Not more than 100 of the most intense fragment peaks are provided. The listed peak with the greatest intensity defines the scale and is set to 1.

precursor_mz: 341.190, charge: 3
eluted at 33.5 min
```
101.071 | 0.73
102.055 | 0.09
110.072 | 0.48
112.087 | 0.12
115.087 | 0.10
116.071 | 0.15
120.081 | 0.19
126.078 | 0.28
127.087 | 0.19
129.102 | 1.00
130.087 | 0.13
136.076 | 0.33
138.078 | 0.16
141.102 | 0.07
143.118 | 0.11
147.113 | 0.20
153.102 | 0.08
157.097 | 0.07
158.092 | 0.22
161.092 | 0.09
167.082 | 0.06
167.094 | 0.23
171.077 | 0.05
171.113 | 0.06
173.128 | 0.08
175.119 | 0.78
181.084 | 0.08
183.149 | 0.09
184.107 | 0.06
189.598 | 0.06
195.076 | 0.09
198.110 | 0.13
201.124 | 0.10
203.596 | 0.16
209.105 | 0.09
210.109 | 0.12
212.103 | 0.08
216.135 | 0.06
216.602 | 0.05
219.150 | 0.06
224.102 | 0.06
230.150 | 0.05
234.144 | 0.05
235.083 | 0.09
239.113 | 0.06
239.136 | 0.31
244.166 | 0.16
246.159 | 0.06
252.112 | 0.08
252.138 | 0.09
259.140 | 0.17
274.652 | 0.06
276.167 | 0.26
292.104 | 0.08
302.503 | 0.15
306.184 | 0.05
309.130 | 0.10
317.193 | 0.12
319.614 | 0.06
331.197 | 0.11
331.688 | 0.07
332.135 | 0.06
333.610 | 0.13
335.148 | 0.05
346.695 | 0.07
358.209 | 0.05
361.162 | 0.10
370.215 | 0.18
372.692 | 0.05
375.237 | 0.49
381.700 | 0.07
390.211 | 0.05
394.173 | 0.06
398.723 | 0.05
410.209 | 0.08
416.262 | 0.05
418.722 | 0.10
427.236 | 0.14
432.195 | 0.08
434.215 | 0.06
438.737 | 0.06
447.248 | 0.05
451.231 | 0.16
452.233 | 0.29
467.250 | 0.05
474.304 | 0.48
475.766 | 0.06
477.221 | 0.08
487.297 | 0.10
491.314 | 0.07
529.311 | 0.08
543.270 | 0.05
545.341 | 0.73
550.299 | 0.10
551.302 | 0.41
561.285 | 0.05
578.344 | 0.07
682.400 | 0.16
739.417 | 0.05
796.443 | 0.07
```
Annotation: [(175.119, "y1"), (276.167, "y2"), (375.237, "y3"), (474.304, "y4"), (545.341, "y5"), (739.417, "y6"), (370.215, "y6++"), (427.236, "y7++"), (475.766, "y8++"), (477.221, "b4"), (239.113, "b4++"), (158.092, "y1-NH3"), (259.140, "y2-NH3"), (358.209, "y3-NH3"), (418.722, "y7-NH3++"), (467.250, "y8-NH3++"), (141.102, "a2"), (110.072, "imm H"), (112.087, "imm R-NH3")]
Possible peptides:
1. APNH(cam)AVVTR (0.65)
2. (cam)-APNHAVVTR (0.10)
3. something unlisted (0.25)
These differ only in where the modification sits.

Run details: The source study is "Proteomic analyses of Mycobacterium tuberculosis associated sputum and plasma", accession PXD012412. The study covers Mycobacterium tuberculosis and Homo sapiens. Sample details: extract: FASP tryptic digest. Enzymatic digestion was performed using trypsin. The measurements used Q Exactive as the mass spectrometer and HCD for fragmentation.